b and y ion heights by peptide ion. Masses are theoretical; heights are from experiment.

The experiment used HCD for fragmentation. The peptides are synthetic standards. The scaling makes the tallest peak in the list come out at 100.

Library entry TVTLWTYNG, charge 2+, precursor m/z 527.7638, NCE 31
  190.08 = 92 (y2)
  201.12 = 100 (b2)
  302.17 = 45 (b3)
  353.15 = 14 (y3)
  415.26 = 13 (b4)
  454.19 = 13 (y4)
  601.33 = 12 (b5)
  640.27 = 5 (y5)
  702.38 = 16 (b6)

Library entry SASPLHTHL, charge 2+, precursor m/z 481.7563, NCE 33
  132.10 = 9 (y1)
  159.08 = 100 (b2)
  246.11 = 23 (b3)
  254.14 = 4 (y4^2)
  269.16 = 36 (y2)
  310.68 = 7 (y5^2)
  343.16 = 2 (b4)
  359.21 = 80 (y6^2)
  370.21 = 28 (y3)
  402.72 = 56 (y7^2)
  416.21 = 2 (b8^2)
  438.24 = 4 (y8^2)
  507.27 = 58 (y4)
  593.30 = 1 (b6)
  620.35 = 31 (y5)
  694.35 = 2 (b7)
  717.40 = 71 (y6)
  804.44 = 38 (y7)
  831.41 = 1 (b8)
  875.47 = 2 (y8)

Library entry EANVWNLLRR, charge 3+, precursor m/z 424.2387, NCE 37
  166.11 = 1 (y2^2)
  175.12 = 60 (y1)
  201.09 = 4 (b2)
  222.66 = 3 (y3^2)
  279.20 = 12 (y4^2)
  315.13 = 2 (b3)
  331.22 = 3 (y2)
  336.22 = 53 (y5^2)
  429.26 = 100 (y6^2)
  444.30 = 7 (y3)
  478.79 = 28 (y7^2)
  535.81 = 19 (y8^2)
  557.39 = 5 (y4)
  571.33 = 6 (y9^2)
  671.43 = 8 (y5)
  857.51 = 4 (y6)

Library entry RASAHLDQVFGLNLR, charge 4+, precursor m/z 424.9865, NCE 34
  158.09 = 3 (b3^2)
  175.12 = 14 (y1)
  262.14 = 21 (b5^2)
  288.20 = 5 (y2)
  315.18 = 1 (b3)
  318.68 = 11 (b6^2)
  360.21 = 1 (y6^2)
  376.20 = 73 (b7^2)
  386.21 = 10 (b4)
  402.25 = 28 (y3)
  440.23 = 100 (b8^2)
  489.76 = 14 (b9^2)
  515.33 = 11 (y4)
  523.27 = 26 (b5)
  563.29 = 1 (b10^2)
  572.35 = 72 (y5)
  591.80 = 2 (b11^2)
  636.36 = 5 (b6)
  719.42 = 18 (y6)
  751.38 = 18 (b7)
  879.44 = 5 (b8)

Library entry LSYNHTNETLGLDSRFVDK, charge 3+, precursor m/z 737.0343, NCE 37
  147.11 = 56 (y1)
  201.12 = 28 (b2)
  262.14 = 36 (y2)
  376.21 = 17 (y6^2)
  490.26 = 15 (y8^2)
  518.77 = 19 (y9^2)
  615.29 = 11 (b5)
  747.38 = 10 (y13^2)
  751.41 = 87 (y6)
  830.38 = 15 (b7)
  866.44 = 51 (y7)
  959.42 = 22 (b8)
  1036.54 = 100 (y9)
  1060.47 = 14 (b9)
  1149.63 = 41 (y10)
  1230.57 = 17 (b11)

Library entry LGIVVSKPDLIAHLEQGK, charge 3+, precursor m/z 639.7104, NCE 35
  147.11 = 85 (y1)
  171.11 = 79 (b2)
  204.13 = 31 (y2)
  284.20 = 100 (b3)
  332.19 = 20 (y3)
  356.19 = 28 (y6^2)
  383.27 = 33 (b4)
  391.71 = 18 (y7^2)
  448.25 = 8 (y8^2)
  461.24 = 36 (y4)
  504.80 = 9 (y9^2)
  562.31 = 15 (y10^2)
  574.32 = 43 (y5)
  610.84 = 100 (y11^2)
  672.41 = 12 (b13^2)
  674.88 = 26 (y12^2)
  711.38 = 46 (y6)
  718.40 = 63 (y13^2)
  767.93 = 48 (y14^2)
  782.42 = 56 (y7)
  817.47 = 49 (y15^2)
  895.50 = 22 (y8)
  1220.66 = 85 (y11)

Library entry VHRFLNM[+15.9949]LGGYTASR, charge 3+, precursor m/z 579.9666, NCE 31
  175.12 = 6 (y1)
  237.13 = 12 (b2)
  262.15 = 2 (y2)
  270.66 = 1 (b4^2)
  299.15 = 1 (y5^2)
  327.20 = 2 (b5^2)
  333.19 = 5 (y3)
  384.22 = 23 (b6^2)
  393.24 = 5 (b3)
  434.24 = 13 (y4)
  457.74 = 100 (b7^2)
  514.28 = 21 (b8^2)
  540.30 = 4 (b4)
  542.79 = 15 (b9^2)
  571.30 = 6 (b10^2)
  597.30 = 6 (y5)
  653.39 = 9 (b5)
  654.32 = 18 (y6)
  711.34 = 68 (y7)
  751.38 = 12 (y13^2)
  767.43 = 13 (b6)
  819.91 = 4 (y14^2)
  824.43 = 13 (y8)
  914.47 = 10 (b7)
  971.46 = 1 (y9)
  1027.55 = 1 (b8)
  1085.50 = 1 (y10)

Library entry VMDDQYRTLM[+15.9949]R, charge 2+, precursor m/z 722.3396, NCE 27
  175.12 = 27 (y1)
  231.12 = 7 (b2)
  346.14 = 4 (b3)
  435.24 = 3 (y3)
  461.17 = 4 (b4)
  492.26 = 100 (y7^2)
  536.29 = 5 (y4)
  549.77 = 84 (y8^2)
  607.29 = 9 (y9^2)
  635.28 = 2 (b10^2)
  908.39 = 7 (b7)
  1009.44 = 2 (b8)
  1122.52 = 6 (b9)
  1269.56 = 12 (b10)

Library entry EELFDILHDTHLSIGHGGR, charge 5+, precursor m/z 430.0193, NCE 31
  175.12 = 4 (y1)
  213.61 = 33 (y4^2)
  232.14 = 3 (y2)
  242.12 = 17 (y5^2)
  259.09 = 8 (b2)
  289.16 = 45 (y3)
  298.67 = 13 (y6^2)
  311.84 = 8 (y9^3)
  342.18 = 27 (y7^2)
  345.52 = 17 (y10^3)
  383.86 = 8 (y11^3)
  398.72 = 21 (y8^2)
  426.22 = 25 (y4)
  429.55 = 100 (y12^3)
  467.24 = 65 (y13^3)
  483.24 = 93 (y5)
  504.94 = 19 (y14^3)
  517.78 = 20 (y10^2)
  543.28 = 33 (y15^3)
  575.29 = 41 (y11^2)
  592.30 = 13 (y16^3)
  596.33 = 36 (y6)
  643.82 = 53 (y12^2)
  683.36 = 93 (y7)
  700.36 = 29 (y13^2)
  796.44 = 27 (y8)
  814.42 = 3 (y15^2)
  1034.55 = 4 (y10)
  1149.58 = 3 (y11)

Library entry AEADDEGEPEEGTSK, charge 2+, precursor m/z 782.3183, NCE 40
  147.11 = 7 (y1)
  201.09 = 75 (b2)
  234.14 = 12 (y2)
  272.12 = 7 (b3)
  335.19 = 8 (y3)
  387.15 = 6 (b4)
  392.21 = 31 (y4)
  521.26 = 30 (y5)
  650.30 = 7 (y6)
  747.35 = 100 (y7)
  933.42 = 22 (y9)
  1062.46 = 5 (y10)
  1177.49 = 4 (y11)
  1292.51 = 4 (y12)
  1363.55 = 5 (y13)

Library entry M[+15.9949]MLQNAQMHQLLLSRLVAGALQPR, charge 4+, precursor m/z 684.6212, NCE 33
  175.12 = 23 (y1)
  279.08 = 63 (b2)
  392.17 = 30 (b3)
  520.23 = 9 (b4)
  584.35 = 20 (y5)
  591.36 = 14 (y16^3)
  640.89 = 32 (y12^2)
  675.36 = 9 (b17^3)
  697.44 = 29 (y13^2)
  701.41 = 42 (y19^3)
  712.41 = 14 (y7)
  739.42 = 52 (y20^3)
  753.98 = 48 (y14^2)
  779.42 = 43 (b21^3)
  782.11 = 42 (y21^3)
  818.01 = 66 (y15^2)
  819.80 = 100 (y22^3)
  863.48 = 23 (y23^3)
  886.54 = 47 (y16^2)
  952.06 = 34 (y17^2)
  1016.09 = 19 (y18^2)
  1051.60 = 11 (y19^2)
  1108.63 = 28 (y20^2)